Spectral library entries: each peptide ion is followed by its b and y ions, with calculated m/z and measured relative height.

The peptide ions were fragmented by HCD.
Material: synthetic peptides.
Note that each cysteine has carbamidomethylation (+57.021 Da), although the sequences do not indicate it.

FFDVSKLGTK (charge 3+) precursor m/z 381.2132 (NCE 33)
(147.113,370) = y1
(248.160,130) = y2
(295.144,50) = b2
(305.182,440) = y3
(317.200,70) = y6^2+
(366.734,80) = y7^2+
(410.171,130) = b3
(418.266,589) = y4
(424.248,90) = y8^2+
(497.782,30) = y9^2+
(546.361,200) = y5
(633.393,999) = y6
(732.461,370) = y7
(847.488,310) = y8

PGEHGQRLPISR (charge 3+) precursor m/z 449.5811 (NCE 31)
(155.081,70) = b2
(175.119,60) = y1
(236.648,10) = y4^2+
(262.151,10) = y2
(284.124,50) = b3
(371.240,10) = y6^2+
(375.235,10) = y3
(381.686,60) = b7^2+
(421.183,20) = b4
(435.269,30) = y7^2+
(438.228,50) = b8^2+
(463.780,220) = y8^2+
(472.288,110) = y4
(486.754,10) = b9^2+
(532.310,350) = y9^2+
(585.372,30) = y5
(596.831,170) = y10^2+
(625.342,999) = y11^2+

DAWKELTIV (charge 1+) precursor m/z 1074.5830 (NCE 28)
(373.151,350) = b3
(501.246,230) = b4
(630.288,989) = b5
(702.440,190) = y6
(743.372,999) = b6
(844.420,679) = b7
(888.519,100) = y7
(957.504,729) = b8

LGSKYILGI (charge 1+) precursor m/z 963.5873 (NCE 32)
(171.113,40) = b2
(189.123,20) = y2
(258.145,50) = b3
(302.207,30) = y3
(386.240,300) = b4
(549.303,999) = b5
(662.387,959) = b6
(706.450,30) = y6
(775.471,509) = b7
(793.482,20) = y7
(832.493,120) = b8
(850.503,30) = y8

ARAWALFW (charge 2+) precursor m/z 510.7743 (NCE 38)
(205.097,799) = y1
(228.146,100) = b2
(299.183,70) = b3
(352.166,280) = y2
(485.262,80) = b4
(556.299,859) = b5
(669.383,999) = b6
(816.452,260) = b7

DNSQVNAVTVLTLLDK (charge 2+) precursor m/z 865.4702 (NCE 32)
(147.113,80) = y1
(230.077,639) = b2
(262.140,180) = y2
(317.109,290) = b3
(375.224,220) = y3
(445.168,320) = b4
(488.308,270) = y4
(544.236,250) = b5
(589.356,410) = y5
(658.279,20) = b6
(702.440,460) = y6
(729.316,130) = b7
(801.508,190) = y7
(902.556,769) = y8
(1001.624,599) = y9
(1072.661,350) = y10
(1186.704,999) = y11
(1285.773,519) = y12
(1413.831,60) = y13
(1500.863,40) = y14

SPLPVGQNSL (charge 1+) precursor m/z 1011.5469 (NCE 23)
(298.176,20) = b3
(395.229,20) = b4
(494.297,170) = b5
(518.257,30) = y5
(551.319,40) = b6
(679.377,120) = b7
(714.378,999) = y7
(793.420,100) = b8
(827.462,160) = y8
(880.452,120) = b9
(924.515,20) = y9

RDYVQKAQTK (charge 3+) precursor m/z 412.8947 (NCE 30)
(147.113,130) = y1
(248.160,190) = y2
(272.135,350) = b2
(376.219,70) = y3
(431.233,100) = b7^2+
(435.199,999) = b3
(447.256,619) = y4
(495.262,80) = b8^2+
(534.267,869) = b4
(575.351,490) = y5
(662.326,410) = b5
(703.410,110) = y6